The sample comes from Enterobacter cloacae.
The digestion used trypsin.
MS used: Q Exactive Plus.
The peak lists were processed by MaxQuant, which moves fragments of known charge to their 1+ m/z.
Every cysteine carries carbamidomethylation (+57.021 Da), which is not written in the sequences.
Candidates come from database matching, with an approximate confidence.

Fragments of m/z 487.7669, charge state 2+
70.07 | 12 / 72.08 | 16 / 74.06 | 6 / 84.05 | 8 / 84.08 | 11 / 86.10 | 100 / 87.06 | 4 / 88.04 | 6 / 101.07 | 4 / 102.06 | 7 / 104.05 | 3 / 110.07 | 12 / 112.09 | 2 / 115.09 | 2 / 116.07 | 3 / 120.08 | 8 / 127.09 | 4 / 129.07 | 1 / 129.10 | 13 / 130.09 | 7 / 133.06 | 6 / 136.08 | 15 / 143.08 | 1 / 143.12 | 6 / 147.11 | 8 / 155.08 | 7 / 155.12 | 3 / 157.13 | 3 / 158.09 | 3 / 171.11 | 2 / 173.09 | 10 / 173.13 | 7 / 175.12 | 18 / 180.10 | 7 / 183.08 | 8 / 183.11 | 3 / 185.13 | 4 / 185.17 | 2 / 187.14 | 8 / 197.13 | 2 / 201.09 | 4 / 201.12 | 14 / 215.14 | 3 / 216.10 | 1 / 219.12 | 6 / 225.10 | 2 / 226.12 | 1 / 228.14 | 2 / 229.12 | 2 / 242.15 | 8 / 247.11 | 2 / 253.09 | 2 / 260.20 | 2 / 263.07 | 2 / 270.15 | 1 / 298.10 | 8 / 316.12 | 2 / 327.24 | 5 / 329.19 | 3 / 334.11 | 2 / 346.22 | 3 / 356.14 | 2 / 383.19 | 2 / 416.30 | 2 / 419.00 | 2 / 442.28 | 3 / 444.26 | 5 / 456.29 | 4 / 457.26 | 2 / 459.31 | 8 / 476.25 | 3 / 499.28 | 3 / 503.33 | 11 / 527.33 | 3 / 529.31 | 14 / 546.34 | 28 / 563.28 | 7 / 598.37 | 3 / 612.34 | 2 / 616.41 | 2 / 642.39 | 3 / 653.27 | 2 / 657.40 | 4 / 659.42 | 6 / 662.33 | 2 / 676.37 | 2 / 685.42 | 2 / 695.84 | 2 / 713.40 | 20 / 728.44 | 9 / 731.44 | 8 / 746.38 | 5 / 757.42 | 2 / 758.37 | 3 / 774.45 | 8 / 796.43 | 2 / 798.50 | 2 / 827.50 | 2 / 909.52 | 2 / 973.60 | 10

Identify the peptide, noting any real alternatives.
EADLSLK[Carbamyl]R
Est. probability: 0.90

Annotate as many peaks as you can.
84.05  imm. E-H2O
86.10  imm. L/I
88.04  imm. D
102.06  a1
112.09  imm. R-NH3
158.09  y1-NH3
173.09  a2
175.12  y1
183.08  b2-H2O
201.09  b2
298.10  b3-H2O
316.12  b3
329.19  y2-NH3
346.22  y2
442.28  y3-NH3
459.31  y3
529.31  y4-NH3
546.34  y4
642.39  y5-NH3
659.42  y5
757.42  y6-NH3
774.45  y6

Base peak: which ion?
The peak at m/z 86.10 is imm. L/I: the immonium ion of leucine or isoleucine.